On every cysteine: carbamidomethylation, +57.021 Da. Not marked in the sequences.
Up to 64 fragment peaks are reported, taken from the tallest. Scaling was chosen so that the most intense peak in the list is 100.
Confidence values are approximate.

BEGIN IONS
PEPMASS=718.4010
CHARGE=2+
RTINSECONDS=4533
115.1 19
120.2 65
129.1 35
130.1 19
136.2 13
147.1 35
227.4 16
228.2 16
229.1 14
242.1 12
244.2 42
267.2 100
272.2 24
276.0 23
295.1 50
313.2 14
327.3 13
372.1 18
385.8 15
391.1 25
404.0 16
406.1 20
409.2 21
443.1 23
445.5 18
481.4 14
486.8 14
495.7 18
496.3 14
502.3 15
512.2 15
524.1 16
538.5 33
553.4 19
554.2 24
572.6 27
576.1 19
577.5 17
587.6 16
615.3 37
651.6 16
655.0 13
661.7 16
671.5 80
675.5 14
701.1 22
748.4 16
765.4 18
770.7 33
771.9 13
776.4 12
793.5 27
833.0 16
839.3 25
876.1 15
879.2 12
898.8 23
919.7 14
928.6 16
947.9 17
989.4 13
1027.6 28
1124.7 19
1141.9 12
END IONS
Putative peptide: FFNEQVVQIALK
Posterior probability: 0.99
Modifications: none
Calculated mass: 1434.7871 Da
Intensity explained: 38%
Bonds covered: 7 of 11
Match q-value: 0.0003
Observed mass: 1434.787 Da
Fragment annotation: {"y1": 147.1, "y5": 572.6, "y6": 671.5, "y7": 770.7, "y7++": 385.8, "y8": 898.8, "y9": 1027.6, "y10": 1141.9, "b2": 295.1, "b3": 409.2, "b4": 538.5, "b6": 765.4, "y1-H2O": 129.1, "b3-H2O": 391.1, "b6-NH3": 748.4, "a2": 267.2}

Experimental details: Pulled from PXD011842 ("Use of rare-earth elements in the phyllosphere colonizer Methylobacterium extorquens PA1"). Origin (species): Methylorubrum extorquens PA1. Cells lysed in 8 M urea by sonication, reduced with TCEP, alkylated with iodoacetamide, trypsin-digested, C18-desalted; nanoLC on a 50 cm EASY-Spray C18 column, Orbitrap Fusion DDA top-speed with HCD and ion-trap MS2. The sample: strain: PA1; material: bacterial cells. Protein digestion was performed with trypsin. Fragmentation was carried out by HCD, with Orbitrap Fusion as the instrument. Fragment m/z values are accurate only to about 0.5.